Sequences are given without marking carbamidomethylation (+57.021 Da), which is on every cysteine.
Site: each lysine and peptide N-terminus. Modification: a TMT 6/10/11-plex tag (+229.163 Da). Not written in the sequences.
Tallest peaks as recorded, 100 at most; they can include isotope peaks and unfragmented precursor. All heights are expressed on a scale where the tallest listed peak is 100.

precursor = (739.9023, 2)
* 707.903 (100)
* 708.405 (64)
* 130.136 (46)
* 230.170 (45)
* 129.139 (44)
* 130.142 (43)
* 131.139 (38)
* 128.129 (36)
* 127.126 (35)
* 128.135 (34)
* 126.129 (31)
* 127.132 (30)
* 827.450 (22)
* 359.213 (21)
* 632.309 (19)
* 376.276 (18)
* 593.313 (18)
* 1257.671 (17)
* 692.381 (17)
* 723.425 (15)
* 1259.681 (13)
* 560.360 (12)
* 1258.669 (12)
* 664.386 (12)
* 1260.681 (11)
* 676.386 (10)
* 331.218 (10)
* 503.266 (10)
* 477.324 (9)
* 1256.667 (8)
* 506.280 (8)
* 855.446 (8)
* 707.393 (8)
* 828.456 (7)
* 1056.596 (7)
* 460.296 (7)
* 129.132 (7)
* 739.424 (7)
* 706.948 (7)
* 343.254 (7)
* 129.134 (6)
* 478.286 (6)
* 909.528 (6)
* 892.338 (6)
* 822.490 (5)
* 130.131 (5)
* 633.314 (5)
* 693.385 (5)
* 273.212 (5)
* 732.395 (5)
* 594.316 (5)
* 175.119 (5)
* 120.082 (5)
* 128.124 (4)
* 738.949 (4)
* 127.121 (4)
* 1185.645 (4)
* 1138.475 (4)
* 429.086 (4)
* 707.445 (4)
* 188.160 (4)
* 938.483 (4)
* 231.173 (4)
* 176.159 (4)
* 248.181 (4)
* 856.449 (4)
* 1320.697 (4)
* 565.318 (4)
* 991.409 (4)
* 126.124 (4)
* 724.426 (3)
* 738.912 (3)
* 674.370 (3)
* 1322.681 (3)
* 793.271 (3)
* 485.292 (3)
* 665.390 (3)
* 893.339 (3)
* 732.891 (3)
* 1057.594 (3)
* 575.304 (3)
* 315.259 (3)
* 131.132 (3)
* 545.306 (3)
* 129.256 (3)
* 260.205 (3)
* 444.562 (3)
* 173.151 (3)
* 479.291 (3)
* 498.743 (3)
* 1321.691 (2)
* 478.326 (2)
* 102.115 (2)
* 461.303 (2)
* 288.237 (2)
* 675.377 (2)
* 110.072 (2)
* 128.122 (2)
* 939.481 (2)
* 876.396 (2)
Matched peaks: 120.082 = immonium F; 126.124 = reporter ion; 126.129 = reporter ion; 127.121 = reporter ion; 127.126 = reporter ion; 127.132 = reporter ion; 128.122 = reporter ion; 128.124 = reporter ion; 128.129 = reporter ion; 128.135 = reporter ion; 129.132 = reporter ion; 129.134 = reporter ion; 129.139 = reporter ion; 130.131 = reporter ion; 130.136 = reporter ion; 130.142 = reporter ion; 131.132 = reporter ion; 131.139 = reporter ion; 230.170 = intact tag; 231.173 = intact tag isotope; 331.218 = a1; 359.213 = b1; 376.276 = y1; 460.296 = y2-NH3; 461.303 = y2-NH3 isotope; 477.324 = y2; 478.286 = a2; 478.326 = y2 isotope; 479.291 = a2 isotope; 506.280 = b2; 560.360 = y3-CH4SO; 565.318 = a3; 575.304 = b3-H2O; 593.313 = b3; 594.316 = b3 isotope; 664.386 = a4; 665.390 = a4 isotope; 674.370 = b4-H2O; 675.377 = b4-H2O isotope; 692.381 = b4; 693.385 = b4 isotope; 707.903 = precursor-CH4SO^2+; 708.405 = precursor-CH4SO^2+ isotope; 723.425 = y4-CH4SO; 724.426 = y4-CH4SO isotope; 822.490 = y5-CH4SO; 827.450 = a5; 828.456 = a5 isotope; 855.446 = b5; 856.449 = b5 isotope; 909.528 = y6-CH4SO; 938.483 = b6-CH4SO; 939.481 = b6-CH4SO isotope; 1056.596 = y7-CH4SO; 1057.594 = y7-CH4SO isotope
Sequence: EFSVYM[Oxidation]TK - secure
Modifications: oxidation on M6; Molecular formula: C62[13C]8H109N11[15N]2O19S; Theoretical neutral mass: 1477.7892 Da; Matched intensity: 78%; Backbone bonds with an ion: 7 of 7; Observed mass: 1477.790 Da; Order taken from the database: none

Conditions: The sample is from Rattus norvegicus. Conditions of this sample: strain: INS-1E; material: cell lysate; medium: Krebs-Ringer bicarbonate HEPES buffer; multiplexed conditions: high glucose 16.7 mM and low glucose 2.5 mM at 5, 30 and 60 min. Digest: trypsin. Run on LTQ Orbitrap Elite.